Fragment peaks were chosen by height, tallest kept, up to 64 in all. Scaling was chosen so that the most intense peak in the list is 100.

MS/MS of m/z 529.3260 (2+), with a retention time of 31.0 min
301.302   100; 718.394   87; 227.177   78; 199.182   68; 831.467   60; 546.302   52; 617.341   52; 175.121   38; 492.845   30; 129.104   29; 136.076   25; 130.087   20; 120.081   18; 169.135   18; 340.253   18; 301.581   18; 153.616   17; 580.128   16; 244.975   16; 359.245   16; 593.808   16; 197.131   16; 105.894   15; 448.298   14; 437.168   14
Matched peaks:
  175.12 y1
  546.30 y6
  617.34 y7
  718.39 y8
  831.47 y9
  227.18 b2
  199.18 a2
Match: LLLTAGVSAGR
P(correct): 0.99
Mods: none | Precursor error: +7.8 ppm | Intensity explained: 51% | Protein match: Chitinase-3-like protein 2 (CHI3L2, Q15782) | Location: 178-188 | Organism: Homo sapiens | Order not fixed by the main ion series: G6-G10

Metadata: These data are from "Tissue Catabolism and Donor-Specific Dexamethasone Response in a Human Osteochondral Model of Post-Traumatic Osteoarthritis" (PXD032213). Species sampled: Homo sapiens. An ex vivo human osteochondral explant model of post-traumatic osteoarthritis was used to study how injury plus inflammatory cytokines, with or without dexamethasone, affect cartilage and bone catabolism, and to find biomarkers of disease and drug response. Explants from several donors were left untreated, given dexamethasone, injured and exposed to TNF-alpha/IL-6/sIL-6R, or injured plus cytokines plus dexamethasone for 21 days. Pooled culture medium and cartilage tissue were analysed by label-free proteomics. Conditions of this sample: material: explant culture medium; clinical group: normal (Collins grade 0-1); treatment: no treatment; time: pooled medium days 3-21; medium: low-glucose phenol red-free DMEM. The proteins were cleaved with trypsin. Instrument and fragmentation method: Q Exactive HF-X, HCD.